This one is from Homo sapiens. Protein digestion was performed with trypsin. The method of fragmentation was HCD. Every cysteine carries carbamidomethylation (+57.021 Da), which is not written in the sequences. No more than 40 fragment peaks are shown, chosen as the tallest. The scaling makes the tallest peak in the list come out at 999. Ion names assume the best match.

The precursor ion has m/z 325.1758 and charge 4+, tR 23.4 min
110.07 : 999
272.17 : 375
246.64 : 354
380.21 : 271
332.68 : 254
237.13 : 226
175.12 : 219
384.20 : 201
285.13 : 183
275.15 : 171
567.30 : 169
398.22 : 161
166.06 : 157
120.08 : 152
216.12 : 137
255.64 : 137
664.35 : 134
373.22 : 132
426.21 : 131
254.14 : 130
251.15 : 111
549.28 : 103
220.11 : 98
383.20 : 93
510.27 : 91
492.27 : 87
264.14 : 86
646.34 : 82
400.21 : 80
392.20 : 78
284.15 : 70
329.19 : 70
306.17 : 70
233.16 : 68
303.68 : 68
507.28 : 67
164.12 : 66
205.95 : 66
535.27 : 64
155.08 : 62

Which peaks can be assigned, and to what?
ion	m/z
y1	175.12
y2	272.17
y3	373.22
y4	510.27
y4^2+	255.64
y5	567.30
y5^2+	284.15
y6	664.35
y6^2+	332.68
y10^3+	400.21
b2	237.13
b3	384.20
y4-H2O	492.27
y4-H2O^2+	246.64
y5-H2O	549.28
y5-H2O^2+	275.15
y6-H2O	646.34
y7-H2O^2+	392.20
internal-PG	155.08
internal-LH	251.15
internal-HF	285.13
internal-HFL	398.22
internal-HFLH	535.27
imm. H	110.07
imm. F	120.08

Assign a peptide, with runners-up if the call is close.
1. VHFLHPGHTPR, 0.99

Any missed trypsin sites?
None present.

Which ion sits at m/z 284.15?
The peak at m/z 284.15 is the ion y5^2+, which here means the last 5 residues (GHTPR), charge 2+.